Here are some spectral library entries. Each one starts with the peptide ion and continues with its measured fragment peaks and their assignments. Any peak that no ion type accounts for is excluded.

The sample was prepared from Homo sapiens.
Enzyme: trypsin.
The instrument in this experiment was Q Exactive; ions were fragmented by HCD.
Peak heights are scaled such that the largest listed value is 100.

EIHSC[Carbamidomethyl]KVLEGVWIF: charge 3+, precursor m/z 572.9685
- m=159.092;h=91 immonium W
- m=166.087;h=100 y1
- m=185.165;h=3 internal VL-CO
- m=187.071;h=3 internal EG
- m=213.161;h=3 internal VL
- m=215.139;h=14 a2
- m=243.135;h=10 b2
- m=279.171;h=10 y2
- m=300.154;h=8 internal LEG
- m=362.183;h=7 b3-H2O
- m=380.194;h=17 b3
- m=399.224;h=4 internal VLEG
- m=467.226;h=5 b4
- m=484.257;h=3 b8++
- m=568.283;h=6 b10-H2O++
- m=577.289;h=10 b10++
- m=609.244;h=3 b5-H2O
- m=617.816;h=7 b11-H2O++
- m=626.823;h=11 b11++
- m=719.864;h=4 b12++
- m=755.349;h=7 b6
- m=836.409;h=5 b7-H2O
- m=854.422;h=8 b7
- m=967.501;h=7 b8
- m=1096.543;h=5 b9
- m=1153.577;h=7 b10
- m=1224.640;h=3 a11
- m=1234.631;h=5 b11-H2O
- m=1252.642;h=14 b11
Chance of being right: 99%

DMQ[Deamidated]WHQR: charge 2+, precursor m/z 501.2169
- m=157.109;h=4 y1-H2O
- m=158.092;h=11 y1-NH3
- m=159.092;h=25 immonium W
- m=175.119;h=86 y1
- m=219.080;h=100 a2
- m=247.075;h=39 b2
- m=286.151;h=12 y2-NH3
- m=303.178;h=33 y2
- m=305.149;h=11 y4-NH3++
- m=313.662;h=5 y4++
- m=324.147;h=10 internal WH
- m=376.118;h=12 b3
- m=378.182;h=5 y5++
- m=423.212;h=9 y3-NH3
- m=440.237;h=71 y3
- m=443.709;h=5 y6++
- m=609.291;h=5 y4-NH3
- m=626.316;h=68 y4
- m=738.337;h=9 y5-NH3
- m=755.361;h=58 y5
Chance of being right: 99%

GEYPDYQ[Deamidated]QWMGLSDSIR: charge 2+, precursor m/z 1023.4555
- m=136.076;h=100 immonium Y
- m=159.078;h=5 a2
- m=159.092;h=10 immonium W
- m=173.128;h=7 internal LS-CO
- m=175.119;h=35 y1
- m=185.092;h=9 internal PD-CO
- m=187.071;h=15 b2
- m=201.123;h=7 internal LS
- m=213.087;h=36 internal PD
- m=230.114;h=4 internal Q[Deamidated]Q-CO
- m=258.110;h=3 internal Q[Deamidated]Q
- m=265.119;h=3 internal EY-CO
- m=288.203;h=4 y2
- m=293.113;h=8 internal EY
- m=332.123;h=3 b3-H2O
- m=350.136;h=9 b3
- m=375.235;h=84 y3
- m=376.150;h=30 internal YPD
- m=421.173;h=3 internal YQ[Deamidated]Q
- m=490.263;h=21 y4
- m=505.194;h=21 internal EYPD
- m=562.219;h=7 b5
- m=577.295;h=36 y5
- m=633.249;h=15 internal PDYQ[Deamidated]Q
- m=690.376;h=8 y6
- m=747.400;h=58 y7
- m=819.329;h=6 internal PDYQ[Deamidated]QW
- m=840.378;h=7 y14-NH3++
- m=848.889;h=15 y14++
- m=878.440;h=53 y8
- m=930.425;h=8 y15++
- m=1064.520;h=48 y9
- m=1175.553;h=19 y10-NH3
- m=1192.577;h=32 y10
- m=1321.619;h=28 y11
- m=1484.691;h=16 y12
- m=1599.715;h=14 y13
- m=1679.737;h=2 y14-NH3
- m=1696.765;h=37 y14
Chance of being right: 99%